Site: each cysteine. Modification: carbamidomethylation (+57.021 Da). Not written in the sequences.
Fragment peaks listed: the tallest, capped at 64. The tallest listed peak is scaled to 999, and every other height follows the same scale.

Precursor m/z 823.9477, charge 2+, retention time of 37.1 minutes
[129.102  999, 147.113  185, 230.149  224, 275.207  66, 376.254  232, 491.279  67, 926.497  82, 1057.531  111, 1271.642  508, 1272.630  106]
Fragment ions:
| m/z | ion |
|---|---|
| 147.113 | y1 |
| 275.207 | y2 |
| 376.254 | y3 |
| 491.279 | y4 |
| 926.497 | b9 |
| 1057.531 | b10 |
| 1271.642 | b12 |
| 129.102 | y1-H2O |
| 230.149 | internal-TK |
Peptide matches:
* ALREQLGTGMVDTKK 90%
Modifications: none | Calculated mass: 1645.8821 Da | Intensity explained: 96% | Bonds covered: 6 of 14 | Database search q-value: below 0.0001

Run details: Sample species: Microbacterium sp. LEw-1055. Conditions of this sample: strain: Viu22. Protein cleavage by trypsin. MS used: Q Exactive HF.